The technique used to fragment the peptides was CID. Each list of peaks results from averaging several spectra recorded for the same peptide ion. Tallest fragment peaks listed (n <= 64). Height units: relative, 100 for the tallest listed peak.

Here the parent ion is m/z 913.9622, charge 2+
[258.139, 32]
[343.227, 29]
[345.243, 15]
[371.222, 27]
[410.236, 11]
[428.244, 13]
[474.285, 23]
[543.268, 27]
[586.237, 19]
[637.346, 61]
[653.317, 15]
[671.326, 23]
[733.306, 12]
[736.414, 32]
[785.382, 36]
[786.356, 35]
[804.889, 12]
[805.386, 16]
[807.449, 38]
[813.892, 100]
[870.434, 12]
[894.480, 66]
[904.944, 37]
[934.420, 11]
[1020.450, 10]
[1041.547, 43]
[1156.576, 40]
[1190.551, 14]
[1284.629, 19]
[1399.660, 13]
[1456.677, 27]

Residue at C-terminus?
Lysine, written K.

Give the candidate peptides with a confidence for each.
SLGLGDQDFSAVYEVVK
P(correct): 0.99
Competing matches: none in contention

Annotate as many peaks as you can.
345.243 [y3 +VVK], 474.285 [y4 +E], 637.346 [y5 +Y], 736.414 [y6 +V], 807.449 [y7 +A], 894.480 [y8 +S], 1041.547 [y9 +F], 1156.576 [y10 +D], 1284.629 [y11 +Q], 1399.660 [y12 +D], 1456.677 [y13 +G], 785.382 [y14++ +L], 813.892 [y15++ +G], 870.434 [y16++ +L], 258.139 [b3 +SLG], 371.222 [b4 +L], 428.244 [b5 +G], 543.268 [b6 +D], 671.326 [b7 +Q], 786.356 [b8 +D], 1020.450 [b10 +FS], 1190.551 [b12 +AV], 804.889 [y15-H2O++], 805.386 [y15-NH3++], 410.236 [b5-H2O], 653.317 [b7-H2O], 343.227 [a4], 904.944 [precursor-H2O++]